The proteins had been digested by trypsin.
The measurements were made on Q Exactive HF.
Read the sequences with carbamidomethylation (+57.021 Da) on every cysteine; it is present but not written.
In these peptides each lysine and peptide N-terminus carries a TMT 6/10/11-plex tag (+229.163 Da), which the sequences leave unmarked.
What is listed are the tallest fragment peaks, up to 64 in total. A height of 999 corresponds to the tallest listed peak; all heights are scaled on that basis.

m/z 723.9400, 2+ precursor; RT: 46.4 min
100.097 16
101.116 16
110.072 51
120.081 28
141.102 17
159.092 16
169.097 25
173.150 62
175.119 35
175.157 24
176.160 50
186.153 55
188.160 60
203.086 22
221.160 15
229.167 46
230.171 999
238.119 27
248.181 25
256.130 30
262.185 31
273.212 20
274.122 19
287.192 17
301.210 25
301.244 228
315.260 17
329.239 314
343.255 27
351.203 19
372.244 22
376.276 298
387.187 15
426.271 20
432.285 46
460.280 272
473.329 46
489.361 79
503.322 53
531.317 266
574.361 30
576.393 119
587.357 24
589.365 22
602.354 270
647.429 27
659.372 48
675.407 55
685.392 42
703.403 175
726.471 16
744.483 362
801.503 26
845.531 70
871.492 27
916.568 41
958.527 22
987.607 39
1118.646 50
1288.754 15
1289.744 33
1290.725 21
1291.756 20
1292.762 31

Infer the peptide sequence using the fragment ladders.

The precursor at m/z 723.9400, charge 2+, has a neutral mass of 1445.865 Da.

Reading the y ions from the C-terminus, with water plus a proton (19.018) as the start:
y1 376.276: +357.258 = K(+229.16)
y2 489.361: +113.085 = L/I
y3 576.393: +87.032 = S
y4 647.429: +71.036 = A
y5 744.483: +97.054 = P
y6 845.531: +101.048 = T
y7 916.568: +71.037 = A
y8 987.607: +71.039 = A
y9 1118.646: +131.039 = M
Remainder from the last y ion to MH+: 328.23 = V with the terminal +229.16

b ladder from the N-terminus, baseline proton = 1.007:
b1 329.239: +328.232 = V with the terminal +229.16
b2 460.280: +131.041 = M
b3 531.317: +71.037 = A
b4 602.354: +71.037 = A
b5 703.403: +101.049 = T
b7 871.492: +168.089 = a gap that fits A + P (order open)
b8 958.527: +87.035 = S
From the final b ion to the full peptide (MH+, water subtracted): 470.34 = a gap that fits K(+229.16) + L/I (order open)

For the matched peptide, VMAATPASLK, the calculated mass is 1445.868 Da. The steps do not tell L from I, so the letters chosen there are not shown by the ladders.

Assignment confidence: probable
Ions assigned: 230.17 cleaved tag | 744.48 y5 | 329.24 b1 | 376.28 y1 | 460.28 b2 | 602.35 b4 | 531.32 b3 | 301.24 a1 | 703.40 b5 | 576.39 y3 | 489.36 y2 | 845.53 y6 | 675.41 a5 | 503.32 a3 | 1118.65 y9 | 432.29 a2 | 685.39 b5-H2O | 916.57 y7 | 987.61 y8 | 574.36 a4 | 256.13 internal PAS | 871.49 b7 | 238.12 internal PAS-H2O | 647.43 y4 | 169.10 internal PA | 203.09 internal MA | 958.53 b8 | 274.12 internal MAA | 141.10 internal PA-CO | 726.47 y5-H2O